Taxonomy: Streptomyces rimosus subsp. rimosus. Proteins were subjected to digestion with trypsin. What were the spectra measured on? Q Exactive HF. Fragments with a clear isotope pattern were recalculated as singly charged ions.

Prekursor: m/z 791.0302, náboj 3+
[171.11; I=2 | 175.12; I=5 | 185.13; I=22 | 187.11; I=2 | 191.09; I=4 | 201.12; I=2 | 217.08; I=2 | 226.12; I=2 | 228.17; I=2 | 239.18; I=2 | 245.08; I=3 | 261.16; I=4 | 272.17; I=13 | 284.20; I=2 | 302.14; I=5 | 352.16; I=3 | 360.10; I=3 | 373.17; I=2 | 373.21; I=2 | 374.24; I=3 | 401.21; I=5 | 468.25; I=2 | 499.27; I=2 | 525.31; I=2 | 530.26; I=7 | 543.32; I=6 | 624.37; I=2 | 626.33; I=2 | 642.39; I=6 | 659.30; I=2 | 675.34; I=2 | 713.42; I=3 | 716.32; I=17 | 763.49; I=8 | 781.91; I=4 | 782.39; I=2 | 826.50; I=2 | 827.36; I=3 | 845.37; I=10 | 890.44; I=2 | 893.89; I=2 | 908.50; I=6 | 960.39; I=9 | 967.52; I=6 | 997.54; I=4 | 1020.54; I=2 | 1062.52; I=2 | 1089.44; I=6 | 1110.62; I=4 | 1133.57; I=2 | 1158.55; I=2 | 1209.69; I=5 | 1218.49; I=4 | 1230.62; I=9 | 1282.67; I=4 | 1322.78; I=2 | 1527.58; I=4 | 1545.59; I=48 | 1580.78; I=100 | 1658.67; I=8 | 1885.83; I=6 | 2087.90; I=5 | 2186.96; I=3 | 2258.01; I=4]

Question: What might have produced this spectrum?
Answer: IAVSDVKLPDDEEDEGEEEPR [secure, 99%]

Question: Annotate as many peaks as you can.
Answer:
mz,ion
175.12,y(1)
272.17,y(2)
401.21,y(3)
530.26,y(4)
659.30,y(5)
716.32,y(6)
845.37,y(7)
960.39,y(8)
1089.44,y(9)
1218.49,y(10)
1545.59,y(13)
1658.67,y(14)
893.89,y(15)++
1885.83,y(16)
2087.90,y(18)
2186.96,y(19)
2258.01,y(20)
185.13,b(2)
284.20,b(3)
713.42,b(7)
826.50,b(8)
827.36,y(7)-H2O
1527.58,y(13)-H2O
171.11,int AV
187.11,int VS
217.08,int DE-CO
228.17,int VK
245.08,int DE
302.14,int VSD
360.10,int DDE
373.17,int AVSD

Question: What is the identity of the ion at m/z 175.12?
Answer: Ion: y(1). m/z: 175.12. Corresponds to the last residue (R), charge 1+.

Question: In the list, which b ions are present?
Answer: b2, b3, b7 and b8.